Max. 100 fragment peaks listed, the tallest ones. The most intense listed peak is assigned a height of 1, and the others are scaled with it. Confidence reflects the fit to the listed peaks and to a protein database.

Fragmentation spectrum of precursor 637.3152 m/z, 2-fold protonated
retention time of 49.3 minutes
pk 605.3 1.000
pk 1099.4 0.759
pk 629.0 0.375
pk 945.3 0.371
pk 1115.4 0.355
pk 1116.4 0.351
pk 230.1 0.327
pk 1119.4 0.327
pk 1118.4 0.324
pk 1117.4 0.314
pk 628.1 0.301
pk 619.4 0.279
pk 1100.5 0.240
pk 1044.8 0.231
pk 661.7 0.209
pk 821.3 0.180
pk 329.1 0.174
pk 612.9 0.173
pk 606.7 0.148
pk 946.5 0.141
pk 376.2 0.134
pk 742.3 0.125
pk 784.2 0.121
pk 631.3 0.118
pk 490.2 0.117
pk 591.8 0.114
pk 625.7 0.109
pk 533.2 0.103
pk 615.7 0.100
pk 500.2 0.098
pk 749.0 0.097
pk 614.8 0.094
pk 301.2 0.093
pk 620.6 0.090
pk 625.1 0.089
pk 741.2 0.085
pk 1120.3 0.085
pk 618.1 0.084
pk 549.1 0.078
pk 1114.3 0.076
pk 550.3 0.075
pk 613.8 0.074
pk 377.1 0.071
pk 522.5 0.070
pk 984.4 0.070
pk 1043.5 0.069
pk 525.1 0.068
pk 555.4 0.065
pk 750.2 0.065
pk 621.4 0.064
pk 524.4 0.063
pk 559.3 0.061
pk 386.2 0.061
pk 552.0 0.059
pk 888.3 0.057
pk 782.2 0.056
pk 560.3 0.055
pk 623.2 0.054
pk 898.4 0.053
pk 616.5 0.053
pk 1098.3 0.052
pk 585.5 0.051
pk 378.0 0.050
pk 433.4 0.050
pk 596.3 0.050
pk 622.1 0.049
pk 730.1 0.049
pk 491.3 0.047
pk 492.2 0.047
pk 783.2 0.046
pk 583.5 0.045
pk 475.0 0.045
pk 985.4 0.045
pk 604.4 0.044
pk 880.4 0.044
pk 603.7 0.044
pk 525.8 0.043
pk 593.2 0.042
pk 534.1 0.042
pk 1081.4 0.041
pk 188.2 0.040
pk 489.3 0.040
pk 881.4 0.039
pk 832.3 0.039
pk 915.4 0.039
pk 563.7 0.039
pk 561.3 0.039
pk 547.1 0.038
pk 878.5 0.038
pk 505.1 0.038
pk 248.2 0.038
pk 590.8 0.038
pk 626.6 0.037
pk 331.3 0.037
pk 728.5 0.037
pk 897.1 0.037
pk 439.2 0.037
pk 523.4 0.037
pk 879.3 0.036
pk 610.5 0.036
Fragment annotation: a1 (301.2), b1 (329.1), b2 (386.2), b3 (533.2), b3 isotope (534.1), parent-H2O^2+ (628.1), parent-NH3^2+ (629.0), y5 (741.2), b5 (821.3), y6 (888.3), y7 (945.3), b6 (984.4), b6 isotope (985.4), b7-H2O (1081.4), b7 (1099.4), b7 isotope (1100.5)
Peptide call: [TMT6plex]-VGFQC[Carbamidomethyl]YDR (very strong)
Elemental formula: C53[13C]4H85N14[15N]O16S | Calculated mass: 1272.6124 Da | Mass error: +2.7 ppm | Explained intensity: 26% | Cleavages seen: 6 of 7 | Precursor neutral mass: 1272.616 Da | Order taken from the database: Q4-C5

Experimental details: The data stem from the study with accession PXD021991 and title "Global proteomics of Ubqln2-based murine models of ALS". Species listed for the study: Homo sapiens and Mus musculus. The sample: material: hippocampus; tmt channels: Ubqln2 knockout and wild type littermates mixed; method: TMT10-plex SPS-MS3, Orbitrap Fusion; fraction: 7. The digestion used trypsin. Fragmented using CID. MS2 resolution: low (0.5 m/z tolerance).